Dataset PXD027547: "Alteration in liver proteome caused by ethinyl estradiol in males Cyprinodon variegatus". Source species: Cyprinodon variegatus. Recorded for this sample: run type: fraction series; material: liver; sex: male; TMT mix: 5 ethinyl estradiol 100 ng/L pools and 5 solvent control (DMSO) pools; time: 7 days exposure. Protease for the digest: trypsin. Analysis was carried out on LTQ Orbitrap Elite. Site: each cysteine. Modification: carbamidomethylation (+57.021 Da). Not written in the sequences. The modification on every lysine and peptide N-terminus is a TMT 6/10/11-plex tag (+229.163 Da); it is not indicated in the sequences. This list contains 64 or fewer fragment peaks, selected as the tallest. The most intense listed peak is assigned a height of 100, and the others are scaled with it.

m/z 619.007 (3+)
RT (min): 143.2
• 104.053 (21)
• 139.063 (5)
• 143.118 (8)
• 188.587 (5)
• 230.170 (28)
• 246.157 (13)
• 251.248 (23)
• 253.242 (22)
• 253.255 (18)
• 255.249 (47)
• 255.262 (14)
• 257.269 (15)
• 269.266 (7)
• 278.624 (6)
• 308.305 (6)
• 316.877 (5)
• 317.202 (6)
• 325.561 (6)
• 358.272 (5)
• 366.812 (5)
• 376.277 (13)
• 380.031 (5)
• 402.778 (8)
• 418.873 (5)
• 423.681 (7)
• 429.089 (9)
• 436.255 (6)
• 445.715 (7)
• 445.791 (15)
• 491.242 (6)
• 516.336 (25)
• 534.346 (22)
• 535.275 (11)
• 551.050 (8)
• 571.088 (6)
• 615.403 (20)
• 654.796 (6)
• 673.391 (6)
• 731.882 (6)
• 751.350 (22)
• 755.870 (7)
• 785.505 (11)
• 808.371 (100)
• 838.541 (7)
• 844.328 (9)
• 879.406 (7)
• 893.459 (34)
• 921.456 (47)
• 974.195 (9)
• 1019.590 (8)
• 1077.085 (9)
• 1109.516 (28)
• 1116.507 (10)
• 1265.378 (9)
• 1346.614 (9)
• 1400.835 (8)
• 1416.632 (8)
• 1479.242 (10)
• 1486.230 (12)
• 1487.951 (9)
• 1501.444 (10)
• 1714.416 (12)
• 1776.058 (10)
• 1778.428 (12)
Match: SMSTDGLMGLVGTK [secure]
Matched intensity: 44%; Bonds covered: 8 of 13; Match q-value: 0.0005; From protein: Citrate synthase (A0A3Q2GG68); Protein's organism: Cyprinodon variegatus; Neutral mass: 1853.999 Da; Residues whose order the peaks leave open: M2-S3, T4-D5, M8-G9, L10-V11, G12-T13
Labelled peaks:
Imm-M: 104.05
cleaved tag: 230.17
b(1): 317.20
y(1): 376.28
y(3)-H2O: 516.34
y(3): 534.35
b(3): 535.28
y(4)-H2O: 615.40
b(5): 751.35
y(6)-H2O: 785.51
b(6): 808.37
a(7): 893.46
b(7): 921.46
b(9): 1109.52